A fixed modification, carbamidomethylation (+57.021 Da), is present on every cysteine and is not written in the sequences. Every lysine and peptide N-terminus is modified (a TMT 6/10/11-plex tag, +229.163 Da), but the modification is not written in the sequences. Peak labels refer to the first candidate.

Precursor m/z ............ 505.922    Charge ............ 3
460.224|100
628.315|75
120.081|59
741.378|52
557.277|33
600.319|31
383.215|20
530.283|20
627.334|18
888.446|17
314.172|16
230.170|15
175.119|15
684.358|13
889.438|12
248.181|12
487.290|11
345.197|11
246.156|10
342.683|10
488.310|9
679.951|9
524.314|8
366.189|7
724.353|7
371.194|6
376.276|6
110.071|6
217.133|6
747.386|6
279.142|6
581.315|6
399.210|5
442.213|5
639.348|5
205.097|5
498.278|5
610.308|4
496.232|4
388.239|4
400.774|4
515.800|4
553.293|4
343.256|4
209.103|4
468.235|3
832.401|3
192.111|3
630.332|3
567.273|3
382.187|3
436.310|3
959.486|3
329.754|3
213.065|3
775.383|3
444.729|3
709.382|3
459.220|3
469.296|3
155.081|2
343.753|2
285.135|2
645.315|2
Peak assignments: 110.071 imm. H, 120.081 imm. F, 155.081 int(GP), 175.119 y1+, 192.111 y3++, 205.097 int(FG), 209.103 int(HA), 230.170 intact tag, 246.156 y2+, 285.135 int(FH), 314.172 y5++, 342.683 y6++, 345.197 b1+, 366.189 y3-NH3+, 371.194 y7++, 382.187 int(PFH), 383.215 y3+, 442.213 b2-H2O+, 444.729 y8++, 460.224 b2+, 530.283 y4+, 557.277 b3+, 600.319 a4+, 610.308 b4-H2O+, 627.334 y5+, 628.315 b4+, 684.358 y6+, 724.353 y7-NH3+, 741.378 y7+, 747.386 a5+, 775.383 b5+, 832.401 b6+, 888.446 y8+, 959.486 y9+
Leading candidate: DDPAFGGPFHAR (0.99)
Elemental formula: C66[13C]4H99N18[15N]O19 | Theoretical neutral mass: 1514.7469 Da | Bond coverage: 11 of 11 | Taxon: Mus musculus | Observed mass: 1514.744 Da

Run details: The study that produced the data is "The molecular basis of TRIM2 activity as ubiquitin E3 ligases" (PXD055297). The study covers Homo sapiens and Mus musculus. Experimental condition: method: TMT isobaric labelling, high pH reversed-phase fractionation, nanoLC-MS/MS DDA; fraction: fraction 7. The digestion used trypsin. Which fragmentation method? HCD.